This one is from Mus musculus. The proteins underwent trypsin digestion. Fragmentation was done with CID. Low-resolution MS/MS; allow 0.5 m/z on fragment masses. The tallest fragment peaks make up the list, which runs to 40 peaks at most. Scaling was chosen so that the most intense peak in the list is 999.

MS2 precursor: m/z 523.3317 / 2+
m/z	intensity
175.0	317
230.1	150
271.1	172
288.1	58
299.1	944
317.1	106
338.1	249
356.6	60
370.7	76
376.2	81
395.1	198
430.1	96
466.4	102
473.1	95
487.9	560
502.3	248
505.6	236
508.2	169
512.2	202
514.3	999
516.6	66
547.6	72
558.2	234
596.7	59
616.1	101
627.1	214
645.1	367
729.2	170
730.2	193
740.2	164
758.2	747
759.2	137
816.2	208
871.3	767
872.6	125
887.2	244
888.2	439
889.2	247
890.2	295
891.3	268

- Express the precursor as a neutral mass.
  1044.649 Da, i.e. (m/z − 1.00728) × 2.

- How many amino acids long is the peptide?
  It has 7 residues.

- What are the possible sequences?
  [+229.1629]-SLQSILR, probability 0.98

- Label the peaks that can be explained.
  y1 at 175.0, y2 at 288.1, y4 at 487.9, y5 at 616.1, y6 at 729.2, b1 at 317.1, b2 at 430.1, b3 at 558.2, b4 at 645.1, b5 at 758.2, b6 at 871.3, b4-H2O at 627.1, b5-H2O at 740.2, precursor-H2O(2+) at 514.3, b5 isotope at 759.2

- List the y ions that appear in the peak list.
  y1, y2, y4, y5 and y6.